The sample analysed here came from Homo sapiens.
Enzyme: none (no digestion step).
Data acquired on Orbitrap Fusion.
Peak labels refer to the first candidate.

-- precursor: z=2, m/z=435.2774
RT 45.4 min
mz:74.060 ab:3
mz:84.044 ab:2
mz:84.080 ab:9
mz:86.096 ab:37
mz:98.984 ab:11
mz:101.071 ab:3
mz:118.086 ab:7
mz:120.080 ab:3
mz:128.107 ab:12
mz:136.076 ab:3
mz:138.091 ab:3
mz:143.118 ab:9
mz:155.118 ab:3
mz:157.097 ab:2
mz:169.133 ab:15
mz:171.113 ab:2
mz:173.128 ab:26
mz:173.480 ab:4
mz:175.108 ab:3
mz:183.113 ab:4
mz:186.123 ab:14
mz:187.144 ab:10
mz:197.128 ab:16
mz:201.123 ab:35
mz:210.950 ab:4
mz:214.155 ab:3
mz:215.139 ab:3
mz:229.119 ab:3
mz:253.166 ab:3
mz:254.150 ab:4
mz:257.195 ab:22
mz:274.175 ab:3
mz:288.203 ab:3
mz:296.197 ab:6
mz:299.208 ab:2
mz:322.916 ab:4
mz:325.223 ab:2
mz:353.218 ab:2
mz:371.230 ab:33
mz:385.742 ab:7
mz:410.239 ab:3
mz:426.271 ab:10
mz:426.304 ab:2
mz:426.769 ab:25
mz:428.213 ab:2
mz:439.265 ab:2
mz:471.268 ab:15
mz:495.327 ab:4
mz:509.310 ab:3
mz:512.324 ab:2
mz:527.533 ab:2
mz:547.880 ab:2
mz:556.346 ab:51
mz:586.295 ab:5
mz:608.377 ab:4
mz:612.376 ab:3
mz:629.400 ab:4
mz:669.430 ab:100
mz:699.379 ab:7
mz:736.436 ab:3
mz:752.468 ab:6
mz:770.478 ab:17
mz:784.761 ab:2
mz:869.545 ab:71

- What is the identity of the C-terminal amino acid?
  Valine, i.e. V.

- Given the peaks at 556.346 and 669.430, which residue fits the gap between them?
  The interval measures 113.084 and matches leucine or isoleucine (L/I), residue mass 113.084.

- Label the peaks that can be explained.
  [(669.430, "y7"), (869.545, "p"), (556.346, "y6"), (86.096, "imm L/I"), (201.123, "b2"), (371.230, "b4"), (173.128, "a2"), (770.478, "y8"), (197.128, "int PV"), (169.133, "int PV-CO"), (186.123, "int GK"), (187.144, "int TI-CO"), (426.271, "p-H2O^2"), (143.118, "int IG-CO"), (84.080, "imm K-NH3"), (118.086, "y1"), (385.742, "y8^2"), (296.197, "b3-H2O"), (752.468, "b8"), (254.150, "int PVG"), (183.113, "b2-H2O"), (215.139, "int TI"), (175.108, "y2"), (74.060, "imm T"), (274.175, "y3"), (171.113, "int IG"), (325.223, "int KPV"), (299.208, "int IGK"), (157.097, "y2-H2O"), (353.218, "b4-H2O")]

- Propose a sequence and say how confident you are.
  VTIGKPVGV
Probability correct: 0.99

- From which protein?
  Zinc finger protein 512B (ZNF512B, Q96KM6), residues 198 to 206.